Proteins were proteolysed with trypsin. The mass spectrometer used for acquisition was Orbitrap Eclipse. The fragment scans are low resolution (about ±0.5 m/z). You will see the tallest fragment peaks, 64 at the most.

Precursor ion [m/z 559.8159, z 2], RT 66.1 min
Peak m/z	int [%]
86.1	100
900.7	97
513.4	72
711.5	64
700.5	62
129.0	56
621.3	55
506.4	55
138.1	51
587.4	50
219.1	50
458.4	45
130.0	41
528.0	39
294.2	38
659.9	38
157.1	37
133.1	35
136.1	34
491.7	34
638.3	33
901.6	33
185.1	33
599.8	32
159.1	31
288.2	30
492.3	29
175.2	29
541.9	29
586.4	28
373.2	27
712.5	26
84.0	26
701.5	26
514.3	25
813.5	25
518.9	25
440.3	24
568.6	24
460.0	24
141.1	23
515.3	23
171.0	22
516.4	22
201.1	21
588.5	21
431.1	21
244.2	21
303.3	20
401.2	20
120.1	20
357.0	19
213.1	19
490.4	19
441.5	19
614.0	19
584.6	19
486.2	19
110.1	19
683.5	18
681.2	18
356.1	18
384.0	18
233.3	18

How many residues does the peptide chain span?
It has 10 residues.

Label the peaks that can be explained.
175.2 [y(1) +R], 458.4 [y(4) +AVI], 587.4 [y(5) +E], 294.2 [y(5)++], 700.5 [y(6) +I], 813.5 [y(7) +L], 900.7 [y(8) +S], 219.1 [b(2) +AM(ox)], 157.1 [y(1)-H2O], 440.3 [y(4)-H2O], 201.1 [b(2)-H2O], 401.2 [b(4)-H2O], 288.2 [b(3)-H2O or y(2)], 86.1 [immonium L/I], 588.5 [y(5) M+1], 701.5 [y(6) M+1], 901.6 [y(8) M+1]

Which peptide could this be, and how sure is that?
AM(ox)SLIEAVIR
ID confidence: very strong
Other possibilities: n/a

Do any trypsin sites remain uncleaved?
No site was missed.

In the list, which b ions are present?
b2.